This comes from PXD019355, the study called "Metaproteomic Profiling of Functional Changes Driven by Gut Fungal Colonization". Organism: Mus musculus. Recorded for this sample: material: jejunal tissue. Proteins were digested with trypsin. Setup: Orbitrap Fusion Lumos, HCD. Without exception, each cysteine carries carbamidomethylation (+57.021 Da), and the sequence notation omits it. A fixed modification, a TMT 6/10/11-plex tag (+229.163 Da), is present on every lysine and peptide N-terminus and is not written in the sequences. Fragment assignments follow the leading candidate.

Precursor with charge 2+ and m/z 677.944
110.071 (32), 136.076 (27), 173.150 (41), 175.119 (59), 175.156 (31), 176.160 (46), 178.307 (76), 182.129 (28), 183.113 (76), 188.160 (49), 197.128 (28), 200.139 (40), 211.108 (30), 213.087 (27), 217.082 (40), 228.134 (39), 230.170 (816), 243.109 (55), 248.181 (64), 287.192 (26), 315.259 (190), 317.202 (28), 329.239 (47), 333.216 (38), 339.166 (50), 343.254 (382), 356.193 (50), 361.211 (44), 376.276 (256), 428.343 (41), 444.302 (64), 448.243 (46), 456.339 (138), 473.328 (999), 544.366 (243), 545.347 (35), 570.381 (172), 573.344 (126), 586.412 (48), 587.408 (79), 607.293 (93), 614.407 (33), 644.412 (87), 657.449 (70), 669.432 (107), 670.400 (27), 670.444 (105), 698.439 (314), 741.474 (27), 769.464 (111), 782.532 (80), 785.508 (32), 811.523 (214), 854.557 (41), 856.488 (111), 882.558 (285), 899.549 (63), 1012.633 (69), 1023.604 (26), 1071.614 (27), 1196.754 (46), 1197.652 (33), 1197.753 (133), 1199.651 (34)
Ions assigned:
  200.139 internal-LN-CO
  228.134 internal-LN
  230.170 whole tag
  243.109 internal-NQ
  315.259 a1
  343.254 b1
  356.193 internal-LNQ
  376.276 y1
  428.343 a2
  456.339 b2
  473.328 y2
  544.366 y3
  570.381 b3
  657.449 y4
  669.432 parent-NH3 2+
  670.444 a4
  698.439 b4
  785.508 y5
  811.523 b5
  882.558 b6
  899.549 y6
  1012.633 y7
First choice: LLNQIAPK
Chance of being right: 0.99
Formula: C57[13C]8H113N13[15N]2O15; Calculated monoisotopic mass: 1353.8750 Da; Share of listed intensity explained: 68%; Bond coverage: 7 of 7; Precursor neutral mass: 1353.873 Da; Specificity: one end was not made by the enzyme